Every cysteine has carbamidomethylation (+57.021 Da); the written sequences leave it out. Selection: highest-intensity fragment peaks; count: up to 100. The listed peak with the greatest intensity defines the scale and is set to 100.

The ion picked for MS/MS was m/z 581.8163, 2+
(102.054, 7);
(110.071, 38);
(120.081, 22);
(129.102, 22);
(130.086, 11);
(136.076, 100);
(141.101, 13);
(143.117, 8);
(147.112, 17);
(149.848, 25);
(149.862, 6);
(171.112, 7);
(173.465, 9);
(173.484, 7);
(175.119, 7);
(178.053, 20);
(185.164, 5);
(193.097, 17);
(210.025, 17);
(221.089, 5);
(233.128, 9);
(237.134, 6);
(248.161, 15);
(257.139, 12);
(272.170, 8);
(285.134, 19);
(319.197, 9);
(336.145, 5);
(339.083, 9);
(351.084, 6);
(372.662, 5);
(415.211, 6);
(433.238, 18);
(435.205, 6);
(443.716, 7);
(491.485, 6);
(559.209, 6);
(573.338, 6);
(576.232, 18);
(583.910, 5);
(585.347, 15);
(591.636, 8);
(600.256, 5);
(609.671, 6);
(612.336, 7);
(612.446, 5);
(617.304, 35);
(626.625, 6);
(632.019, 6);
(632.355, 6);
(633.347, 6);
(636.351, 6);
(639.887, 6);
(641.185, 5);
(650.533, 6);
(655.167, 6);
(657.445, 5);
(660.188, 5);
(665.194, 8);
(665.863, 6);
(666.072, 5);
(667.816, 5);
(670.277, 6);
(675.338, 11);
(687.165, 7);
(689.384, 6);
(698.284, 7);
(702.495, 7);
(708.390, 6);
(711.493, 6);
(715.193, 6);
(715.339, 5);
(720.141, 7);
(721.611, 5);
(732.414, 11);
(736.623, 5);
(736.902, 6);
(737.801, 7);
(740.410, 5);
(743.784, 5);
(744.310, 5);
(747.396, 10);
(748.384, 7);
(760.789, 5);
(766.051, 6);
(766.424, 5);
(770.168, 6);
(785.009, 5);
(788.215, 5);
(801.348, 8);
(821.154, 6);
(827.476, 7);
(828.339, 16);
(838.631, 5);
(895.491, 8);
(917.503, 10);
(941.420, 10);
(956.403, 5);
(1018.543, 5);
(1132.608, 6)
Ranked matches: {"TK(+114.04)LCLNATK": "leaning, 80%"}
Identified fragments:
  129.102 y1-18
  130.086 y1-17
  147.112 y1
  248.161 y2
  319.197 y3
  433.238 y4
  617.304 b4

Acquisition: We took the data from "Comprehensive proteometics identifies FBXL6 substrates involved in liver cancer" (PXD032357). Derived from Mus musculus. The sample: material: liver tissue; health: hepatocellular carcinoma. Proteins were cut into peptides with trypsin. MS/MS on Orbitrap Fusion, fragmentation by HCD.